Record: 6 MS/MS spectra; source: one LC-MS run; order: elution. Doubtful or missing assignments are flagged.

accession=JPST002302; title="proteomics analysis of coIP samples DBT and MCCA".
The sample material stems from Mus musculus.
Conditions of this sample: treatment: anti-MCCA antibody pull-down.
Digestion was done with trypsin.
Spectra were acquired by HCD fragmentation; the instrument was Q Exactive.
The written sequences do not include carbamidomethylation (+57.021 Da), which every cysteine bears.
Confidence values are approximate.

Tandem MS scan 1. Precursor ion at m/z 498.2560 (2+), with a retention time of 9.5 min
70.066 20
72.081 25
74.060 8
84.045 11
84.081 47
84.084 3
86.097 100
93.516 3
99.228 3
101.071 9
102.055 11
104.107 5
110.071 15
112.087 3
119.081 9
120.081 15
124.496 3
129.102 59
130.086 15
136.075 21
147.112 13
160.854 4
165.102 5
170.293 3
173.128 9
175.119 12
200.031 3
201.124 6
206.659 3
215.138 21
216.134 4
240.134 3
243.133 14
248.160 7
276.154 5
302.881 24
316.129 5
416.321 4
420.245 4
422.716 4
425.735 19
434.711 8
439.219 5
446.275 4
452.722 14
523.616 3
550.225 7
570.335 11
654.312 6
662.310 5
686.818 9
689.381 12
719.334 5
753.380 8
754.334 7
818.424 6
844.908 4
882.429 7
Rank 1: IEVSM(ox)SSVK, more likely than not, 80%
Ion assignments:
86.097,imm(L/I)
129.102,y1-H2O
84.081,imm(K-NH3)
72.081,imm(V)
215.138,a2
130.086,y1-NH3
243.133,b2
147.112,y1
689.381,y7-CH4SO
102.055,imm(E)
84.045,imm(E-H2O)
753.380,y7
882.429,y8
818.424,y8-CH4SO
654.312,y6
420.245,y4

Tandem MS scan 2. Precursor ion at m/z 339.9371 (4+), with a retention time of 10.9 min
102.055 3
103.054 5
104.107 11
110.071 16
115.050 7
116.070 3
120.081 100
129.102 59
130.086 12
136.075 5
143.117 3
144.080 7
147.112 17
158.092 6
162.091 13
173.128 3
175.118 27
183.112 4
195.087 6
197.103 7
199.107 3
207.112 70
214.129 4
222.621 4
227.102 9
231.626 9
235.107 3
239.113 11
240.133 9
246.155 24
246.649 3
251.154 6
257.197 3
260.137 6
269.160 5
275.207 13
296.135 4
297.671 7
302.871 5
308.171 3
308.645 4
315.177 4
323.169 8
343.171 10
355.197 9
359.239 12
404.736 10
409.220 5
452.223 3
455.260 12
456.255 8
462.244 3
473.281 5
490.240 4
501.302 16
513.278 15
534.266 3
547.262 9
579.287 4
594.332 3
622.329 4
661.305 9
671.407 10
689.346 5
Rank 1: SFGGVTHGLPEKK, almost certain, 99%
Modified residues: none; Chemical formula: C61H97N17O18; Calculated monoisotopic mass: 1355.7197 Da; Bonds covered: 7 of 12; Species: Mus musculus
Ion assignments:
120.081,imm(F)
207.112,a2
129.102,y1-H2O
147.112,y1
110.071,imm(H)
501.302,y4
275.207,y2
130.086,y1-NH3
455.260,y8++
239.113,TH internal
404.736,y7++
671.407,y6
355.197,PEK internal
227.102,PE internal
115.050,GG internal
251.154,y4++
195.087,HG internal
409.220,THGL internal
296.135,THG internal
102.055,imm(E)
257.197,y2-H2O
235.107,b2
199.107,PE-CO internal
308.171,HGL internal
Probable second peptide in the scan: GREFGNLAR (3+), giving y1 175.118, b2 214.129, y2 246.155, b3 343.171, y3 359.239, y4 473.281, b4 490.240, b5 547.262, b6 661.305

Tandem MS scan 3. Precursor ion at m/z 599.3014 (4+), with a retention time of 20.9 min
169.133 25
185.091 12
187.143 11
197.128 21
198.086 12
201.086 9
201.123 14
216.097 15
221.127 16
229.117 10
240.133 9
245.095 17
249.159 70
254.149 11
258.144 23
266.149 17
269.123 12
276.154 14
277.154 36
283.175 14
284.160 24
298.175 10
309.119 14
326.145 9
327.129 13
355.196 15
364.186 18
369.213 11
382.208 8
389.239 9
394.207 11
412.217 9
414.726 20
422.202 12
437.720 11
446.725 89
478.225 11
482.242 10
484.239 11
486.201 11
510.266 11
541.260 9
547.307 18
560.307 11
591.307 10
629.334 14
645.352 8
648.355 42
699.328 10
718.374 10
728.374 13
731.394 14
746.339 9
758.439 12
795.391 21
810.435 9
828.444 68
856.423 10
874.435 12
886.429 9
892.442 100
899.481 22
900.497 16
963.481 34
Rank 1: YLSPVSAEGAQGGTIAPM(ox)TGTIEK, almost certain, 99%
Modified residues: oxidation on M18; Chemical formula: C103H168N26O37S; Calculated monoisotopic mass: 2393.1784 Da; Bonds covered: 12 of 23; Species: Mus musculus
Ion assignments:
892.442,y8
446.725,y8++
249.159,a2
828.444,y8-CH4SO
648.355,y6
277.154,b2
963.481,y9
169.133,PV-CO internal
284.160,SPV internal
258.144,y2-H2O
899.481,y9-CH4SO
795.391,y7
197.128,PV internal
414.726,y8-CH4SO++
364.186,b3
547.307,y5
266.149,SPV-H2O internal
245.095,PM(ox) internal
355.196,PVSA internal
216.097,GGT internal
629.334,b6-H2O
201.123,LS internal
276.154,y2
731.394,y7-CH4SO
185.091,SP internal
198.086,GGT-H2O internal
874.435,y18++
437.720,y8-H2O++
484.239,PVSAE internal
560.307,b5
482.242,y9++
718.374,b7
298.175,LSP internal
389.239,y3
201.086,AE internal
541.260,PVSAEG internal
886.429,b9-H2O

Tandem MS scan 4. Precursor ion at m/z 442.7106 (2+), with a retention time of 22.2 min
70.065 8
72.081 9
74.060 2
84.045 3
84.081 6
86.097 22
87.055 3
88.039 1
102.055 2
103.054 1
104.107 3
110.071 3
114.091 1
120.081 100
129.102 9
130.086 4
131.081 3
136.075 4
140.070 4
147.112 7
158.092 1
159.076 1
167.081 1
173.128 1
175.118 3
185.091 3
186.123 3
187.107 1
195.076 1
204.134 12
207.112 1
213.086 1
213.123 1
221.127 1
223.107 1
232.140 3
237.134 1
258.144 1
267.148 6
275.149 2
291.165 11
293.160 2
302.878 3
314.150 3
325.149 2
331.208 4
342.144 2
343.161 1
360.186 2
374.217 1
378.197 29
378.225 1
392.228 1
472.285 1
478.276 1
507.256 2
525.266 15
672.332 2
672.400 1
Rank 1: (pyro)-QTFFSSGK, almost certain, 99%
Modified residues: cyclisation to pyroglutamate on the N-terminus; Chemical formula: C41H57N9O13; Calculated monoisotopic mass: 883.4076 Da; Bonds covered: 6 of 7; Species: Mus musculus
Ion assignments:
120.081,imm(F)
378.197,y4
525.266,y5
204.134,y2
291.165,y3
129.102,y1-H2O
147.112,y1
84.081,imm(K-NH3)
130.086,y1-NH3
186.123,y2-H2O
84.045,a1
185.091,a2
342.144,b3-H2O
360.186,y4-H2O
74.060,imm(T)
507.256,y5-H2O
672.332,y6
195.076,b2-H2O
213.086,b2
187.107,y2-NH3

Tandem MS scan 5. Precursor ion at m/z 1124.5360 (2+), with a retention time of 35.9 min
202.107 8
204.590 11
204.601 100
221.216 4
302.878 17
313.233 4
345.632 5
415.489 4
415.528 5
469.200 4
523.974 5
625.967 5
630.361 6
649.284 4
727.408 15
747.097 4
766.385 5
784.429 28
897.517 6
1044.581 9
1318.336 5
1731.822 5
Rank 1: unassigned

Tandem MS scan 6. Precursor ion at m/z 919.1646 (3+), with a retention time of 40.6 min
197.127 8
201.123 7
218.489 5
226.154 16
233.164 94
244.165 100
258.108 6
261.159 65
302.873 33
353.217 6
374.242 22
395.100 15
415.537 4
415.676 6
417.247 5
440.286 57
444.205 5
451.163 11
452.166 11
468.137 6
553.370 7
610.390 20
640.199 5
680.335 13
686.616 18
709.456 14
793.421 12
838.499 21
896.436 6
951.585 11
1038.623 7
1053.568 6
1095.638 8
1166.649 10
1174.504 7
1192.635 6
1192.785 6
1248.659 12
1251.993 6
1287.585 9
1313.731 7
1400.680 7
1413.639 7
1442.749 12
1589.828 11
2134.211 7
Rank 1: FILLDNTVHLFSMEGSIEVGIPVPK, almost certain, 99%
Modified residues: none; Chemical formula: C128H203N29O36S; Calculated monoisotopic mass: 2754.4666 Da; Bonds covered: 14 of 24; Species: Mus musculus
Ion assignments:
244.165,y2
233.164,a2
261.159,b2
440.286,y4
374.242,b3
838.499,y8
610.390,y6
226.154,y2-H2O
709.456,y7
1442.749,y14
951.585,y9
1589.828,y15
1166.649,b10
1095.638,y11
197.127,PV internal
1313.731,b11
1038.623,y10
553.370,y5
201.123,TV internal
1053.568,b9
444.205,LDNT internal